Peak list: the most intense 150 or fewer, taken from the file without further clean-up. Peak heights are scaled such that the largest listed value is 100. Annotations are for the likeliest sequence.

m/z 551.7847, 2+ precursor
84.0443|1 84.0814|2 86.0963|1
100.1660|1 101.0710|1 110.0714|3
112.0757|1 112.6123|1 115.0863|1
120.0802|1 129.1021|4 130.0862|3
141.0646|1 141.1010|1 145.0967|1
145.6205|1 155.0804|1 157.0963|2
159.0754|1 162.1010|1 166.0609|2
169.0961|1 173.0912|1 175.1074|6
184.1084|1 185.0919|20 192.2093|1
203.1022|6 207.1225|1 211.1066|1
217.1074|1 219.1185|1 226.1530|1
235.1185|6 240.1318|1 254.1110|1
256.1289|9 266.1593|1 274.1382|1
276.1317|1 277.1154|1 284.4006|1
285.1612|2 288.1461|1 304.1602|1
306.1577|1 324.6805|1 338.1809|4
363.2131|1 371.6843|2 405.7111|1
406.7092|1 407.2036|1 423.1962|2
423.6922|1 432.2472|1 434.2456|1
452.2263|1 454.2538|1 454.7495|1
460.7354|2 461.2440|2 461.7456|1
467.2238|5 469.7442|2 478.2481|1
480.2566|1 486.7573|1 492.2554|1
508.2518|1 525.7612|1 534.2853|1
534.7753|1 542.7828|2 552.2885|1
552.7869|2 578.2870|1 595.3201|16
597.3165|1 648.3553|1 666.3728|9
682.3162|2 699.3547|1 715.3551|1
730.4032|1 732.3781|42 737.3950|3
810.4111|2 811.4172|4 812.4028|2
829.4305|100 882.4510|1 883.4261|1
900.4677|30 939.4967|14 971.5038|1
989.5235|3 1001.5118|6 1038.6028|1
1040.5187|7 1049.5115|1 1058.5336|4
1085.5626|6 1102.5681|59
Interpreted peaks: 84.04 [imm. E-H2O], 84.08 [imm. K-NH3], 110.07 [imm. H], 141.10 [int. AP-CO], 145.10 [int. TA-CO], 155.08 [int. TA-H2O], 169.10 [int. AP], 173.09 [int. TA], 175.11 [a2], 185.09 [b2-H2O], 203.10 [b2], 207.12 [int. PH-CO], 235.12 [int. PH], 256.13 [b3-H2O], 266.16 [int. HK], 274.14 [b3], 306.16 [int. APH], 338.18 [y2], 363.21 [int. PHK], 406.71 [y6-NH3^2], 407.20 [int. TAPH], 461.24 [b8^2], 461.75 [b8^2 isotope], 467.22 [y3], 480.26 [a5], 492.26 [y8-H2O^2], 508.25 [b5], 542.78 [precursor-H2O^2], 578.29 [y4-NH3], 595.32 [y4], 648.36 [int. PHKER], 715.36 [y5-NH3], 732.38 [y5], 811.42 [y6-H2O], 812.40 [y6-NH3], 829.43 [y6], 882.45 [y7-H2O], 900.47 [y7], 1001.51 [y8], 1102.57 [precursor]
Putative peptide: TTAPHKERY
Confidence: 99%
Also possible: nothing close
Elemental formula: C48H75N15O15; Theoretical neutral mass: 1101.5567 Da; Explained intensity: 78%; Species: Homo sapiens; Residues whose order the peaks leave open: none

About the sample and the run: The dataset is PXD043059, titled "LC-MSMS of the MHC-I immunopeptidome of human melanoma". In terms of species, the sample is from Homo sapiens. Data were acquired on peptides that had not been treated with a protease. Analysis was carried out on orbitrap.